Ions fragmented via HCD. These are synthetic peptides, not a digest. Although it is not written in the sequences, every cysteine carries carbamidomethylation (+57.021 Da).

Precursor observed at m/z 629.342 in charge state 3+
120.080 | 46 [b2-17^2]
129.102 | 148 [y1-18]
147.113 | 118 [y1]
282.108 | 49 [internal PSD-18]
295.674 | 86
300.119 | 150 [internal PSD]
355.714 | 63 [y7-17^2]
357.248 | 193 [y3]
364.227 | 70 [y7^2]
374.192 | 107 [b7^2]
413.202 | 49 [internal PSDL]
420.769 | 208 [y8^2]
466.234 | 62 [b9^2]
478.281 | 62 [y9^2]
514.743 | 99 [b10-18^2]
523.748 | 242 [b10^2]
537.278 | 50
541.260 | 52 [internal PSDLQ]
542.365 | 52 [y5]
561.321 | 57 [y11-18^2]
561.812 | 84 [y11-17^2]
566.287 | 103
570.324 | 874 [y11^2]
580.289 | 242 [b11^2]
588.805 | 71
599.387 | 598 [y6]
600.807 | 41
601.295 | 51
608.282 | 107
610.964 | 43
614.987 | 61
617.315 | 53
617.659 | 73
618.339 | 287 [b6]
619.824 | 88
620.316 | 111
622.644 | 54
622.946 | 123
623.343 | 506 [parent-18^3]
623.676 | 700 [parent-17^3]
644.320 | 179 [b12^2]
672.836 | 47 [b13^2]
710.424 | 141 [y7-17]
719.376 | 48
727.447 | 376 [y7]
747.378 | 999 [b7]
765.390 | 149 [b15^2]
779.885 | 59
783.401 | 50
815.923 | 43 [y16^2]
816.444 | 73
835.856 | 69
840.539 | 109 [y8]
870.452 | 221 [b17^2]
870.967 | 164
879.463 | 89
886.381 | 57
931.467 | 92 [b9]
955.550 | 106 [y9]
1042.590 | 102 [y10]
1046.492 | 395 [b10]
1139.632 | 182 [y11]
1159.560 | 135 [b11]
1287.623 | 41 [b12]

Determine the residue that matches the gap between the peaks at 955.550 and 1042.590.
Here the gap is 87.040, a match for serine (S) with its residue mass of 87.032.

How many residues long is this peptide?
It has 18 residues.

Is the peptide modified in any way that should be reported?
No modifications to list.

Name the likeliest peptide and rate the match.
VRSAGFEPSDLQGGKPLK (confidence 99%)

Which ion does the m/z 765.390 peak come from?
Ion b15^2 is the peak at m/z 765.390: the first 15 residues (VRSAGFEPSDLQGGK), charge 2+.

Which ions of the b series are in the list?
b6, b7, b9, b10, b11, b12, b13, b15 and b17.

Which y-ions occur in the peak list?
y1, y3, y5, y6, y7, y8, y9, y10, y11 and y16.

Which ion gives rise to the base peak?
m/z 747.378 is labelled b7, which refers to the first 7 residues (VRSAGFE), charge 1+.